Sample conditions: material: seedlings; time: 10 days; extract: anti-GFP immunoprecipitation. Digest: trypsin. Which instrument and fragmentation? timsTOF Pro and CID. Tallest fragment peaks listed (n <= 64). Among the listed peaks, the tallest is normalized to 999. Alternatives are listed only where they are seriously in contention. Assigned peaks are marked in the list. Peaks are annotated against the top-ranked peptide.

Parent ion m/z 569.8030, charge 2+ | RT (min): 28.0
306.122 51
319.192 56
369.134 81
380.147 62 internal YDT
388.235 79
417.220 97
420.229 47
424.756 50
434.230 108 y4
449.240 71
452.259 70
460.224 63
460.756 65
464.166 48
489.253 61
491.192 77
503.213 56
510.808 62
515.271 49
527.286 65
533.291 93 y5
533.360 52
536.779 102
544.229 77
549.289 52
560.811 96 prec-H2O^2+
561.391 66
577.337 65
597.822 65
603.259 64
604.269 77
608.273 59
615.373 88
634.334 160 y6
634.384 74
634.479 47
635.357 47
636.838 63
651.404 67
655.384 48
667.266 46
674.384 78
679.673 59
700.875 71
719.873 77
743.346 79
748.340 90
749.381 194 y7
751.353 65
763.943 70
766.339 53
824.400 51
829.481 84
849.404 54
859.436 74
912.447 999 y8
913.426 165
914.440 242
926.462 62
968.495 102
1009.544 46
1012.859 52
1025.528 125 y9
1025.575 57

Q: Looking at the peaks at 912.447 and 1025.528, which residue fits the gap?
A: Gap: 113.081 | Match: leucine or isoleucine (L/I) | Residue mass: 113.084

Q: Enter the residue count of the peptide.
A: Number of residues: 10.

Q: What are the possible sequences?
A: LIYDTVESAK
Confidence: 0.99

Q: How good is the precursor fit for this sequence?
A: The calculated value is m/z 569.8032, and the resulting error is -0.3 ppm.

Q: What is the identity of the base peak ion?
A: The peak at m/z 912.447 belongs to y8, i.e. the last 8 residues (YDTVESAK), charge 1+.

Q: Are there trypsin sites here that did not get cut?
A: None.

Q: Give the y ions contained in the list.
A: y4, y5, y6, y7, y8 and y9.